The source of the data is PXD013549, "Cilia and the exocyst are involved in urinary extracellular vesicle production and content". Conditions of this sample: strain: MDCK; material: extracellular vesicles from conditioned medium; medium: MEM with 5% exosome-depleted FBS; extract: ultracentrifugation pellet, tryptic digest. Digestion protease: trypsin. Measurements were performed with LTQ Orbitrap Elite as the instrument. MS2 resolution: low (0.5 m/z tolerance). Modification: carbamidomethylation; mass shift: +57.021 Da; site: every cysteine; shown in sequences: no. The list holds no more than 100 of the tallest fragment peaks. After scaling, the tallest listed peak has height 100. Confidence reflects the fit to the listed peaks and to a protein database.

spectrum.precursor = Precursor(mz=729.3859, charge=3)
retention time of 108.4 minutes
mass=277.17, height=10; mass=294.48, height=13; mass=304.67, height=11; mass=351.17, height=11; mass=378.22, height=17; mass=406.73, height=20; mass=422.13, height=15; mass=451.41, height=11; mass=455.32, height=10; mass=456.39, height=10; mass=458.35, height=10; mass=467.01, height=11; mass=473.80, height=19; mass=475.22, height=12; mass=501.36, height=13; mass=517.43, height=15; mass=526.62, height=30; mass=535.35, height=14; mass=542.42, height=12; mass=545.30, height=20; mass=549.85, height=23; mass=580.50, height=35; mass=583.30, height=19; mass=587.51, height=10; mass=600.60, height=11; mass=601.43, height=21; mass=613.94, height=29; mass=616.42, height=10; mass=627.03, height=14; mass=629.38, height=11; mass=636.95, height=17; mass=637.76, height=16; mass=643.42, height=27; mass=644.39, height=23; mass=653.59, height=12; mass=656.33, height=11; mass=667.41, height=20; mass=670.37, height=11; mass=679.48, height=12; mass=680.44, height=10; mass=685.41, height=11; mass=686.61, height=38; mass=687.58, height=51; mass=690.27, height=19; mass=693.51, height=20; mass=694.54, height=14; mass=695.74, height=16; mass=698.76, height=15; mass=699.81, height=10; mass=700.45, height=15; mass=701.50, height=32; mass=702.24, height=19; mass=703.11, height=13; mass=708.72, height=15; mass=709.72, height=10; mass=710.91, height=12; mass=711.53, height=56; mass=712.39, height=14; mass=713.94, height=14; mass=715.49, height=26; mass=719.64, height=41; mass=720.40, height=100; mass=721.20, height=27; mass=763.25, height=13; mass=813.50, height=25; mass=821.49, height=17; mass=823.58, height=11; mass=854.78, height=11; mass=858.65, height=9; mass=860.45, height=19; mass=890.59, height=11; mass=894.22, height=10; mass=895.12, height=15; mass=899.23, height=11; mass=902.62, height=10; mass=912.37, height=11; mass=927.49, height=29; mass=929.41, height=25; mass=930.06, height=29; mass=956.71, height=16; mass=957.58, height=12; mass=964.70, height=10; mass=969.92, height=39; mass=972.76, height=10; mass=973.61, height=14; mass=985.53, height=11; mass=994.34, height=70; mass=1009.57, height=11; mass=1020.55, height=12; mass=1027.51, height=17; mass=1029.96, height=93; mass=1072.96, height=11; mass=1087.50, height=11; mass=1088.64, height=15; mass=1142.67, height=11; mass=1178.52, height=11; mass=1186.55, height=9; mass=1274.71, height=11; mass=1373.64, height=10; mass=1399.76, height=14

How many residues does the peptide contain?
It has 21 residues.

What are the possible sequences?
KAEAAASALVDADADLEERLK (confidence 99%)

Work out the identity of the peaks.
542.42 b6, 545.30 y4, 549.85 b12++, 580.50 y10++, 629.38 b7, 687.58 y12++, 700.45 b8 or b15++, 813.50 b9, 821.49 b17++, 858.65 y16++, 894.22 y17++, 902.62 y7, 912.37 b10, 929.41 y18++, 973.61 y8, 994.34 y19++, 1020.55 b20++ or y20-H2O++, 1027.51 b11, 1029.96 y20++, 1088.64 y9, 1274.71 y11, 1373.64 y12, 1399.76 b15

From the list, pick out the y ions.
y4, y7, y8, y9, y10, y11, y12, y16, y17, y18, y19 and y20.

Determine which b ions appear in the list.
b6, b7, b9, b10, b11, b12, b15 and b17.

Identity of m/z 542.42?
Ion b6 is the peak at m/z 542.42: the first 6 residues (KAEAAA), charge 1+.